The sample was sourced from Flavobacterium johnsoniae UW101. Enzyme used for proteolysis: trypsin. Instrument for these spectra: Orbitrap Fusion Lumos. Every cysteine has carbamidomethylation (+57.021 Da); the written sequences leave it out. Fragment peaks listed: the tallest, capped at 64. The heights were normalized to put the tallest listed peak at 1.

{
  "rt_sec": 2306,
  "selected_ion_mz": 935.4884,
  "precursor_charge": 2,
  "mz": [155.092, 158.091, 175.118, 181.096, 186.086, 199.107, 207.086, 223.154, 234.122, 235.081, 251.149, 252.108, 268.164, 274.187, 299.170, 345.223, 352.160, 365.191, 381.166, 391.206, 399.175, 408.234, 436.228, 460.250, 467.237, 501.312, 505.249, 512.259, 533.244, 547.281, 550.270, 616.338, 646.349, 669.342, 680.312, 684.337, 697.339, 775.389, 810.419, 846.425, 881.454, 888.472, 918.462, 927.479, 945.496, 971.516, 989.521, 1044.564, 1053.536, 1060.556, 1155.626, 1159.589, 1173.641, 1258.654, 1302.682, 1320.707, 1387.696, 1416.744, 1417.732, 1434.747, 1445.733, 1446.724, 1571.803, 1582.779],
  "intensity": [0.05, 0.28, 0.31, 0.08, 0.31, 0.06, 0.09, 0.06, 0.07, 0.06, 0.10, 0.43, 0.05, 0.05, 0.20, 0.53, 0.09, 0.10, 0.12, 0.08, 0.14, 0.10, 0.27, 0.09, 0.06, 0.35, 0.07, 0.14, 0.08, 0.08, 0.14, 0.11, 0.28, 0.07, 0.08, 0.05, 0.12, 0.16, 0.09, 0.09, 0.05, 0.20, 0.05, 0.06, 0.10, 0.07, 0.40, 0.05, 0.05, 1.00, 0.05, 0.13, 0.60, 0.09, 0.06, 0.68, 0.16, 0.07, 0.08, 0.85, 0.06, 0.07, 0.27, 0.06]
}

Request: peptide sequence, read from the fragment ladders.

The precursor is at m/z 935.4884, its charge is 2+, and its neutral mass is 1868.962 Da.

y-ion ladder, read starting at the C-terminus, from H2O plus a proton (19.018):
y1 175.118: +156.100 = R
y2 274.187: +99.069 = V
y3 345.223: +71.036 = A
y4 460.250: +115.027 = D
y5 547.281: +87.031 = S
y6 646.349: +99.068 = V
y7 775.389: +129.040 = E
y8 888.472: +113.083 = L/I
y9 989.521: +101.049 = T
y10 1060.556: +71.035 = A
y11 1173.641: +113.085 = L/I
y12 1320.707: +147.066 = F
y13 1434.747: +114.040 = N
y14 1571.803: +137.056 = H
Step from the last y ion to MH+: 298.17 = residues not identified by this step

b series | from N-terminus | start H+ (1.007):
b2 186.086: +185.079 = a gap that fits A + N, or G + Q (order open)
b3 299.170: +113.084 = L/I
b4 436.228: +137.058 = H
b5 550.270: +114.042 = N
b6 697.339: +147.069 = F
b7 810.419: +113.080 = L/I
b8 881.454: +71.035 = A

Together the steps give {185.079}LHNFLATLEVSDAVR, with each open stretch written as its mass. L = Leu or Ile.

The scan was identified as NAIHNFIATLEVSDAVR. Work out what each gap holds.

Gap 185.079 -> NA (185.080)
Peptide mass: 1868.974 Da (calculated).

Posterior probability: 99%
Fragment matches:
y1	175.12
y2	274.19
y3	345.22
y4	460.25
y5	547.28
y6	646.35
y7	775.39
y8	888.47
y9	989.52
y10	1060.56
y11	1173.64
y12	1320.71
y13	1434.75
y14	1571.80
b2	186.09
b3	299.17
b4	436.23
b5	550.27
b6	697.34
b7	810.42
b8	881.45
y9-18	971.52
y11-18	1155.63
y13-18	1416.74
y13-17	1417.73
b5-17	533.24
b6-17	680.31
a2	158.09
a4	408.23
a6	669.34
int IH-28	223.15
int IH	251.15
int HN	252.11
int IHN	365.19
int HNF	399.18
int IHNF	512.26